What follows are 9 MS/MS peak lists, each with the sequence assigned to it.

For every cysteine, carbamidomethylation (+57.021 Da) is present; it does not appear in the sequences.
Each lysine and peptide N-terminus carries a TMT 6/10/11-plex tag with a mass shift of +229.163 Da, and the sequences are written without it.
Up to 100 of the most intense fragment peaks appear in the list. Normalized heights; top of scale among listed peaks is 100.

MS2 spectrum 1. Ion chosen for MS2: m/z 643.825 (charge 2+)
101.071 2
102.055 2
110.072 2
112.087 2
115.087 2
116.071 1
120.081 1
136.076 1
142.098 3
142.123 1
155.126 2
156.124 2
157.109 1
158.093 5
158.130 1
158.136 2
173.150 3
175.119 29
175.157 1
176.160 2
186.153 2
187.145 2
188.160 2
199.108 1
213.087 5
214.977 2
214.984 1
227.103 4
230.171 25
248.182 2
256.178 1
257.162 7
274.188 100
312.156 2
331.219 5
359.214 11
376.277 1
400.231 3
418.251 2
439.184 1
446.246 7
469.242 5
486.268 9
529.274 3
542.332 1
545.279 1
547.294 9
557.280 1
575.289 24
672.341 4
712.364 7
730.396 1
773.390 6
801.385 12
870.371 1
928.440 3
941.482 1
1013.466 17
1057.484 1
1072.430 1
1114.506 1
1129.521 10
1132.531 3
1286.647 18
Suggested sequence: ESEPEPDVR (99%)
Modified residues: only the fixed ones
Molecular formula: C51[13C]4H88N13[15N]O21
Calculated mass: 1285.6353 Da
Bond coverage: 7 of 8
Protein match: A-kinase anchor protein 10, mitochondrial (AKAP10, O43572)
Residues: 600-608
Observed mass: 1285.635 Da
Order taken from the database: P6-D7
Assignments: {"102.055": "E immonium", "112.087": "R-NH3 immonium", "157.109": "y1-H2O", "158.093": "y1-NH3", "175.119": "y1", "199.108": "EP-CO internal", "213.087": "PD internal", "227.103": "EP internal", "230.171": "tag ion", "256.178": "y2-H2O", "257.162": "y2-NH3", "274.188": "y2", "312.156": "PDV internal", "331.219": "a1", "359.214": "b1", "418.251": "a2", "439.184": "PEPD internal", "446.246": "b2", "469.242": "y4-NH3", "486.268": "y4", "547.294": "a3", "557.280": "b3-H2O", "575.289": "b3", "672.341": "b4", "712.364": "y6", "773.390": "a5", "801.385": "b5", "928.440": "y8", "1013.466": "b7", "1286.647": "parent"}

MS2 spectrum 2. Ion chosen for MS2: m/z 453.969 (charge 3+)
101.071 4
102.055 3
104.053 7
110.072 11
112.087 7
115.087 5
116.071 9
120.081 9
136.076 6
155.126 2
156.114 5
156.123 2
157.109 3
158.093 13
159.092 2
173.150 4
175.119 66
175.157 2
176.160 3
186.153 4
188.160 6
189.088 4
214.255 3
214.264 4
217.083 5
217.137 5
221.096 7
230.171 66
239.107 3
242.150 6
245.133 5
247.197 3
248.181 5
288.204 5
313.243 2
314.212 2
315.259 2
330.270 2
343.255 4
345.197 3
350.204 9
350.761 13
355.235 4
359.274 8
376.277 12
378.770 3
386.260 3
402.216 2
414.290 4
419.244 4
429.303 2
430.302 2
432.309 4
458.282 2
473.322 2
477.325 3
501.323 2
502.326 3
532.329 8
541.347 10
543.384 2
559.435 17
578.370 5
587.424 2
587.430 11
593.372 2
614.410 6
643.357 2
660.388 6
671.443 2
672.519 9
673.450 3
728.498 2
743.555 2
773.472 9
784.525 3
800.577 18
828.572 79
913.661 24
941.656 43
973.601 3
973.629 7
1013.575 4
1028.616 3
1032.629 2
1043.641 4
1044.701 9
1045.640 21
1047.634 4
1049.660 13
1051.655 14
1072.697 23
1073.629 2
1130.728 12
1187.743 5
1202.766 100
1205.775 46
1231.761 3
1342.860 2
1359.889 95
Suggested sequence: KLQLMLR (99%)
Modified residues: only the fixed ones
Molecular formula: C56[13C]8H116N14[15N]2O13S
Calculated mass: 1358.8838 Da
Bond coverage: 6 of 6
Protein match: Rab GTPase-binding effector protein 1 (RABEP1, Q15276)
Residues: 559-565
Observed mass: 1358.885 Da
Order taken from the database: none
Assignments: {"101.071": "Q immonium", "104.053": "M immonium", "112.087": "R-NH3 immonium", "157.109": "y1-H2O", "158.093": "y1-NH3", "175.119": "y1", "230.171": "tag ion", "288.204": "y2", "350.761": "b2++", "355.235": "LQL internal", "402.216": "y3-NH3", "419.244": "y3", "532.329": "y4", "559.435": "a1", "587.430": "b1", "643.357": "y5-NH3", "660.388": "y5", "672.519": "a2", "773.472": "y6", "800.577": "a3", "828.572": "b3", "913.661": "a4", "941.656": "b4", "1044.701": "a5", "1072.697": "b5", "1359.889": "parent"}

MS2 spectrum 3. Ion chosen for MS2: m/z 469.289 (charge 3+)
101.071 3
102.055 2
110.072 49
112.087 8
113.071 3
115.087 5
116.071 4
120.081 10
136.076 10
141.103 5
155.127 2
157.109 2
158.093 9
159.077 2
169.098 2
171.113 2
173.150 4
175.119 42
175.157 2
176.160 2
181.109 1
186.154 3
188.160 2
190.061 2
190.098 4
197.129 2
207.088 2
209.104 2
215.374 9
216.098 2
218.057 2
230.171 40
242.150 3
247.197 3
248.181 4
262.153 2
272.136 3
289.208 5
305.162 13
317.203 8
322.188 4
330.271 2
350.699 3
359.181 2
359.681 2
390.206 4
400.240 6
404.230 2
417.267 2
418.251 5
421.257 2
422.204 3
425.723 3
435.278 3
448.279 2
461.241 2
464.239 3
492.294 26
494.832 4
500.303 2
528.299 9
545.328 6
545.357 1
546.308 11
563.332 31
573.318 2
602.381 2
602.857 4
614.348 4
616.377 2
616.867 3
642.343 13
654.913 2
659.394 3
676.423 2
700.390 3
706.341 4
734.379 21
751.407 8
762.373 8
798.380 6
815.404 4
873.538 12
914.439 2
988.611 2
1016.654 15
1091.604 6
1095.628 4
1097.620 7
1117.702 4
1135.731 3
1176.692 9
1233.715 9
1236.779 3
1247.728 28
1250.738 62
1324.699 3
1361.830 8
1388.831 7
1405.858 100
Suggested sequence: STQLKTNR (99%)
Modified residues: only the fixed ones
Molecular formula: C54[13C]8H110N16[15N]2O18
Calculated mass: 1404.8455 Da
Bond coverage: 7 of 7
Protein match: Condensin complex subunit 3 (NCAPG, Q9BPX3)
Residues: 944-951
Observed mass: 1404.845 Da
Order taken from the database: none
Assignments: {"101.071": "Q immonium", "112.087": "R-NH3 immonium", "157.109": "y1-H2O", "158.093": "y1-NH3", "175.119": "y1", "230.171": "tag ion", "272.136": "y2-NH3", "289.208": "a1", "317.203": "b1", "400.240": "b2-H2O", "418.251": "b2", "528.299": "b3-H2O", "545.328": "y7++", "546.308": "b3", "616.377": "b7++", "659.394": "b4", "988.611": "y6", "1016.654": "b5", "1117.702": "b6", "1405.858": "parent"}

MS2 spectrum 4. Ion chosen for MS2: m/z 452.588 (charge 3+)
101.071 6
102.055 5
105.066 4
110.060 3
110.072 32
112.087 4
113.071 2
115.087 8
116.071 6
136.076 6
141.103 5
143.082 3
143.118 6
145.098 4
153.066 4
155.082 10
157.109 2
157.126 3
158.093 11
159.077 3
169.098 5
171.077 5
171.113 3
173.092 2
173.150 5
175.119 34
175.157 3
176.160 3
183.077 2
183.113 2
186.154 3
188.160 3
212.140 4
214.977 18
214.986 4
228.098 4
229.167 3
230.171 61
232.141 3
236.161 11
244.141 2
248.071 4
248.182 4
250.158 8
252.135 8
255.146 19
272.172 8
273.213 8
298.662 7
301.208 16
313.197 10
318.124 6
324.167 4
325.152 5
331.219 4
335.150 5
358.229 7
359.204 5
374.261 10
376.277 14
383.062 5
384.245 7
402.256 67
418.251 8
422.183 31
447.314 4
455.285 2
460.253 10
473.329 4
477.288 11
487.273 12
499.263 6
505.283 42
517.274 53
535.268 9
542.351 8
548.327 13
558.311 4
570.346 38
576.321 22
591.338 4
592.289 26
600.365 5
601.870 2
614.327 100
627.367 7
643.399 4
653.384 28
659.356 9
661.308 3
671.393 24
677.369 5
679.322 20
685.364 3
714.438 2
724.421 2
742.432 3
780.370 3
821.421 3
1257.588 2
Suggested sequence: ATPATAPGTSPR (99%)
Modified residues: only the fixed ones
Molecular formula: C55[13C]4H99N16[15N]O19
Calculated mass: 1354.7408 Da
Bond coverage: 10 of 11
Protein match: Arf-GAP with GTPase, ANK repeat and PH domain-containing protein 3 (AGAP3, Q96P47)
Residues: 434-445
Observed mass: 1354.742 Da
Order taken from the database: P3-A4
Assignments: {"112.087": "R-NH3 immonium", "141.103": "PA-CO internal", "145.098": "AT-CO internal", "155.082": "PG internal", "157.109": "y1-H2O", "158.093": "y1-NH3", "159.077": "GT internal", "169.098": "PA internal", "173.092": "AT internal", "175.119": "y1", "230.171": "tag ion", "255.146": "y2-NH3", "272.172": "y2", "273.213": "a1", "298.662": "y6-H2O++", "301.208": "b1", "359.204": "y3", "374.261": "a2", "384.245": "b2-H2O", "402.256": "b2", "460.253": "y4", "499.263": "y5-H2O", "517.274": "y5", "542.351": "a4", "570.346": "b4", "614.327": "y6", "643.399": "a5", "653.384": "b5-H2O", "671.393": "b5", "685.364": "y7", "714.438": "a6", "724.421": "b6-H2O", "742.432": "b6"}

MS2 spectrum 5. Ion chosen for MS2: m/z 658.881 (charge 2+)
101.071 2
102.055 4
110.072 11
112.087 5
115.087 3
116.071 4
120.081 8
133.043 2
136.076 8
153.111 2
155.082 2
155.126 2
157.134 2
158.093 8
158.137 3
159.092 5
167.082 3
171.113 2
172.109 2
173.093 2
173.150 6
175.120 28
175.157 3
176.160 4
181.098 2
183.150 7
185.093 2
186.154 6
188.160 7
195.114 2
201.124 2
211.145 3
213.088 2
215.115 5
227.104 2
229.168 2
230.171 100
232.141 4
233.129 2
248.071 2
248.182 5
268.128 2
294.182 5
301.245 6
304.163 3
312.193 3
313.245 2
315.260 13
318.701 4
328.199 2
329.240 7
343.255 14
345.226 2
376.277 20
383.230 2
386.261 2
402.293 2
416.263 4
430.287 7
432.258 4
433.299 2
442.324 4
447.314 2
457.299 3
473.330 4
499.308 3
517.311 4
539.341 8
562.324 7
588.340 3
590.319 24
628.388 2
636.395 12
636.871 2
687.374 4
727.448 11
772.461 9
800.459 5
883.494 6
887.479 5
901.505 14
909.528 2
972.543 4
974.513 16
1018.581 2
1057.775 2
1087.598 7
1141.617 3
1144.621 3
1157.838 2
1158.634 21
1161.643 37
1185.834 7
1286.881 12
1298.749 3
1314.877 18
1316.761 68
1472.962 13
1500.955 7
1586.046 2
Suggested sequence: LSCPITALGR (99%)
Modified residues: only the fixed ones
Molecular formula: C54[13C]4H102N15[15N]O16S
Calculated mass: 1315.7485 Da
Bond coverage: 9 of 9
Protein match: Probable ATP-dependent RNA helicase DHX37 (DHX37, Q8IY37)
Residues: 764-773
Observed mass: 1315.747 Da
Order taken from the database: none
Assignments: {"112.087": "R-NH3 immonium", "133.043": "C(cam) immonium", "158.093": "y1-NH3", "175.120": "y1", "215.115": "y2-NH3", "230.171": "tag ion", "232.141": "y2", "294.182": "PIT-H2O internal", "312.193": "PIT internal", "315.260": "a1", "328.199": "y3-NH3", "343.255": "b1", "345.226": "y3", "383.230": "PITA internal", "402.293": "a2", "416.263": "y4", "430.287": "b2", "517.311": "y5", "562.324": "a3", "590.319": "b3", "687.374": "b4", "727.448": "y7", "772.461": "a5", "800.459": "b5", "883.494": "b6-H2O", "887.479": "y8", "901.505": "b6", "972.543": "b7", "974.513": "y9", "1316.761": "parent"}

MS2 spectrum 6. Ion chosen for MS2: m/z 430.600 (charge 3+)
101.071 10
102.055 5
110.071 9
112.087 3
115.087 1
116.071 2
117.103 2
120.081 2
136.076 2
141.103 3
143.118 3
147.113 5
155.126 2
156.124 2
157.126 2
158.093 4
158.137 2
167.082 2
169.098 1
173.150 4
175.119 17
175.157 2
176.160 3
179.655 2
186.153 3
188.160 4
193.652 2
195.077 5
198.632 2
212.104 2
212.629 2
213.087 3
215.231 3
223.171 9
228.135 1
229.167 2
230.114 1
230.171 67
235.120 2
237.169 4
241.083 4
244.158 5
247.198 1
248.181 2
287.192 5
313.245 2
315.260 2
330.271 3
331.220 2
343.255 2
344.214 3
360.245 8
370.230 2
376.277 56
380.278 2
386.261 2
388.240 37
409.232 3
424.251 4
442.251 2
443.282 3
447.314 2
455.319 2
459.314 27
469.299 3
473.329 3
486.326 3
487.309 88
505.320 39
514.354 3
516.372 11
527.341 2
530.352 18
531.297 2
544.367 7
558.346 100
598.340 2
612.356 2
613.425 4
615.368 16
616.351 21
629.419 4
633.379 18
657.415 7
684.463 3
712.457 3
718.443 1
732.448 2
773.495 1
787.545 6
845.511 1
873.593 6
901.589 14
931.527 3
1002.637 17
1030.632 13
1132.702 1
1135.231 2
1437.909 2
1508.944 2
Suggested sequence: GTVAVQEK (99%)
Modified residues: only the fixed ones
Molecular formula: C51[13C]8H102N12[15N]2O17
Calculated mass: 1288.7756 Da
Bond coverage: 7 of 7
Protein match: Protein NEDD1 (NEDD1, Q8NHV4)
Residues: 364-371
Observed mass: 1288.778 Da
Order taken from the database: none
Assignments: {"101.071": "Q immonium", "102.055": "E immonium", "228.135": "VQ internal", "230.171": "tag ion", "244.158": "y2-H2O++", "287.192": "b1", "360.245": "a2", "370.230": "b2-H2O", "376.277": "y1", "388.240": "b2", "459.314": "a3", "469.299": "b3-H2O", "487.309": "b3", "505.320": "y2", "530.352": "a4", "558.346": "b4", "615.368": "y3-H2O", "616.351": "y3-NH3", "629.419": "a5", "633.379": "y3", "657.415": "b5", "732.448": "y4"}

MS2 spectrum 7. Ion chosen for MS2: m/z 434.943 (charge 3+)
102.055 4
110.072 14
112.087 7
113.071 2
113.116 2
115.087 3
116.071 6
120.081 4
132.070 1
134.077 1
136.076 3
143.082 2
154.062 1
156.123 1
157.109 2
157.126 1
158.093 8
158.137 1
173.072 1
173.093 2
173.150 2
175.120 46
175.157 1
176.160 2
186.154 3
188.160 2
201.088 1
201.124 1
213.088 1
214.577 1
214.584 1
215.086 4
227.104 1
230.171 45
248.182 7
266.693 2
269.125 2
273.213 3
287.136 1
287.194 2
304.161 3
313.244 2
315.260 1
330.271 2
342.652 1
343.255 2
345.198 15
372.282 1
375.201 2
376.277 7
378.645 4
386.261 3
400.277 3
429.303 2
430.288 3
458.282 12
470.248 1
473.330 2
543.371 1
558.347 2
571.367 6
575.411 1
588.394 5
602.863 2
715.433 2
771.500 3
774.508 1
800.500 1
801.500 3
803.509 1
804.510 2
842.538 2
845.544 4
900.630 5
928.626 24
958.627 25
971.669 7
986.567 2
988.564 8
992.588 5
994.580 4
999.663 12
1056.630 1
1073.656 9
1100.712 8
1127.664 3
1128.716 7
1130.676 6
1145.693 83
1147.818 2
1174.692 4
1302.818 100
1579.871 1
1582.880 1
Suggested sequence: DLLKAER (99%)
Modified residues: only the fixed ones
Molecular formula: C52[13C]8H105N13[15N]2O16
Calculated mass: 1301.8073 Da
Bond coverage: 6 of 6
Protein match: Protein O-mannosyl-transferase TMTC3 (TMTC3, Q6ZXV5)
Residues: 787-793
Observed mass: 1301.807 Da
Order taken from the database: none
Assignments: {"102.055": "E immonium", "112.087": "R-NH3 immonium", "157.109": "y1-H2O", "158.093": "y1-NH3", "175.120": "y1", "230.171": "tag ion", "287.136": "y2-NH3", "304.161": "y2", "345.198": "b1", "375.201": "y3", "430.288": "a2", "458.282": "b2", "543.371": "a3", "558.347": "KAE internal", "571.367": "b3", "715.433": "y4-NH3", "845.544": "y5", "900.630": "a4", "928.626": "b4", "958.627": "y6", "971.669": "a5", "999.663": "b5", "1100.712": "a6", "1128.716": "b6", "1302.818": "parent"}

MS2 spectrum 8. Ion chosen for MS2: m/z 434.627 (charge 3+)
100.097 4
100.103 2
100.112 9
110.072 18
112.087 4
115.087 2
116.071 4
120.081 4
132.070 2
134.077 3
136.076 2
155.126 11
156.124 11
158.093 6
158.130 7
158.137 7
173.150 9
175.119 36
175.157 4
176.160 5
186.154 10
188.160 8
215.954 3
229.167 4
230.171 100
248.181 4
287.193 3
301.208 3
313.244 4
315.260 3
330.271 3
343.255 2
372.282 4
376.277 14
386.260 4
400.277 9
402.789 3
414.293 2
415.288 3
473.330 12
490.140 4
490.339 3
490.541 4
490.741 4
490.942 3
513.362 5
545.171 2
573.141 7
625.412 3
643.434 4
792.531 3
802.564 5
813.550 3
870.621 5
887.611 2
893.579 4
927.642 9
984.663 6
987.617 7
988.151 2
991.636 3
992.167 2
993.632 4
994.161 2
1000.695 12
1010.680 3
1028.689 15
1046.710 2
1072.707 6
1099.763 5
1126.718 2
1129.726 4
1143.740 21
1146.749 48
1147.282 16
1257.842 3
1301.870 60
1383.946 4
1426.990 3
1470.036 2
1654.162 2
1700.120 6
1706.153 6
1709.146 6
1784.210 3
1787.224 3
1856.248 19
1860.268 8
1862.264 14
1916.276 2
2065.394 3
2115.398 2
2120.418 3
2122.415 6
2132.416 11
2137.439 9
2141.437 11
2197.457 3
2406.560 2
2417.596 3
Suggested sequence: GIIKGTVR (90%)
Modified residues: only the fixed ones
Molecular formula: C53[13C]8H110N14[15N]2O14
Calculated mass: 1300.8597 Da
Bond coverage: 7 of 7
Protein match: Baculoviral IAP repeat-containing protein 2 (BIRC2, Q13490)
Residues: 607-614
Observed mass: 1300.859 Da
Order taken from the database: none
Assignments: {"112.087": "R-NH3 immonium", "158.093": "y1-NH3", "175.119": "y1", "230.171": "tag ion", "287.193": "b1", "372.282": "a2", "386.260": "y5-H2O++", "400.277": "b2", "513.362": "b3", "870.621": "b4", "927.642": "b5", "1000.695": "a6", "1010.680": "b6-H2O", "1028.689": "b6", "1301.870": "parent"}

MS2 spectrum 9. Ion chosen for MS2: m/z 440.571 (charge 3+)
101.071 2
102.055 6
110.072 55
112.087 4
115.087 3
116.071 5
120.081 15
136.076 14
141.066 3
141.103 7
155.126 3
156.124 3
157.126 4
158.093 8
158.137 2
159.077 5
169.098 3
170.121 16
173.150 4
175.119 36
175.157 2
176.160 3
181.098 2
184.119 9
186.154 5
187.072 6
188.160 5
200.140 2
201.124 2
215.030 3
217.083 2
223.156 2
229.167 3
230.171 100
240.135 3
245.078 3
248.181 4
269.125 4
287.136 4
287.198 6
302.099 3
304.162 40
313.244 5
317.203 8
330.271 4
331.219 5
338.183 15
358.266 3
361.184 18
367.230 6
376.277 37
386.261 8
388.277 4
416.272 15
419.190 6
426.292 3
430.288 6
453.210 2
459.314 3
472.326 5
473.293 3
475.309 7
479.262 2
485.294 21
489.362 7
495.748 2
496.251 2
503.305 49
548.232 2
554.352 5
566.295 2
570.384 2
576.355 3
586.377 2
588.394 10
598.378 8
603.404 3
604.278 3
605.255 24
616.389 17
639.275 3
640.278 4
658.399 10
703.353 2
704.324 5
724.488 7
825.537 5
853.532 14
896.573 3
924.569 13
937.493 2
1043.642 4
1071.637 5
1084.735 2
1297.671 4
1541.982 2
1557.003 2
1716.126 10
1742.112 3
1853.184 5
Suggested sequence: SVSLVGEDER (99%)
Modified residues: only the fixed ones
Molecular formula: C52[13C]4H95N14[15N]O21
Calculated mass: 1318.6931 Da
Bond coverage: 9 of 9
Protein match: Probable ATP-dependent RNA helicase DDX27 (DDX27, Q96GQ7)
Residues: 532-541
Observed mass: 1318.691 Da
Order taken from the database: none
Assignments: {"102.055": "E immonium", "112.087": "R-NH3 immonium", "158.093": "y1-NH3", "175.119": "y1", "230.171": "tag ion", "287.136": "y2-NH3", "302.099": "GED internal", "304.162": "y2", "317.203": "b1", "388.277": "a2", "416.272": "b2", "419.190": "y3", "475.309": "a3", "485.294": "b3-H2O", "503.305": "b3", "548.232": "y4", "588.394": "a4", "598.378": "b4-H2O", "605.255": "y5", "616.389": "b4", "704.324": "y6"}

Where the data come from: This one is from Homo sapiens. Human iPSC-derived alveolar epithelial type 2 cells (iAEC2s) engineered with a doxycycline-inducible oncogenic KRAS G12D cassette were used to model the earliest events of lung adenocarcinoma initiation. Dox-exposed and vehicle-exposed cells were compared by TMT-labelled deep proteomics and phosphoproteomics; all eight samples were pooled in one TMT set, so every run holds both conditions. Proteolysis: trypsin. Instrument for these spectra: Q Exactive HF-X. The peak lists were processed by MaxQuant, which moves fragments of known charge to their 1+ m/z.